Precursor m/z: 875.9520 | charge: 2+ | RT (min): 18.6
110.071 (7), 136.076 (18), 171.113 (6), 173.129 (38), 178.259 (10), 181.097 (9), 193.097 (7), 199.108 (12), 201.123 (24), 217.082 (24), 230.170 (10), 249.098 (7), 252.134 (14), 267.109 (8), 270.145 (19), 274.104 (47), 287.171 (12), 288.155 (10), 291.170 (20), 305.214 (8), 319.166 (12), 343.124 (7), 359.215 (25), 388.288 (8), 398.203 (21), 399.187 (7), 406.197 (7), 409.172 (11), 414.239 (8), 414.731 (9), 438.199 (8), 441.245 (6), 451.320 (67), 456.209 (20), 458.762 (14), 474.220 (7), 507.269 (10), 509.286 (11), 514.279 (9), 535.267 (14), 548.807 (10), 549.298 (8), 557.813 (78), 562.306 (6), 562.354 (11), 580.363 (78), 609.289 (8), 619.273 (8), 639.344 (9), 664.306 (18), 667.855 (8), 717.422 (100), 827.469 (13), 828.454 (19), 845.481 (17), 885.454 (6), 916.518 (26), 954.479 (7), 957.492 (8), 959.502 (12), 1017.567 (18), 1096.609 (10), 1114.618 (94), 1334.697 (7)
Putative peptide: SLSEGYPTAQHEK(tmtpro) - near certain, 99%
Modifications: a TMTpro tag on K13
Calculated monoisotopic mass: 1749.8858 Da
Explained intensity: 78%
Bonds covered: 11 of 12
Protein: Very long-chain specific acyl-CoA dehydrogenase, mitochondrial (Acadvl, P50544)
Location: 589-601
Measured neutral mass: 1749.889 Da
Fragment matches:
451.320: y1
580.363: y2
717.422: y3
845.481: y4
916.518: y5
1017.567: y6
509.286: y6^2+
1114.618: y7
557.813: y7^2+
639.344: y8^2+
1334.697: y9
667.855: y9^2+
201.123: b2
288.155: b3
474.220: b5
562.354: y2-H2O
827.469: y4-H2O
828.454: y4-NH3
1096.609: y7-H2O
548.807: y7-H2O^2+
549.298: y7-NH3^2+
270.145: b3-H2O
399.187: b4-H2O
456.209: b5-H2O
619.273: b6-H2O
173.129: a2
171.113: int PT-CO
181.097: int PT-H2O
199.108: int PT
217.082: int SE
249.098: int HE-H2O
267.109: int HE
274.104: int SEG
398.203: int PTAQ
535.267: int PTAQH
664.306: int PTAQHE
110.071: imm(H)
136.076: imm(Y)
305.214: cleaved tag

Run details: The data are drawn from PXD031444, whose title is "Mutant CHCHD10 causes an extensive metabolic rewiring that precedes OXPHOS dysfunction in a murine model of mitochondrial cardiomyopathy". In terms of species, the sample is from Mus musculus. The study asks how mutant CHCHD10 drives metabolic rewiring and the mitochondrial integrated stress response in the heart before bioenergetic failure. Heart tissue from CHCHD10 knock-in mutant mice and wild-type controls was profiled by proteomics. Recorded for this sample: material: heart. Digestion protease: trypsin. Tandem mass spectra were obtained on Orbitrap Fusion Lumos by means of HCD fragmentation.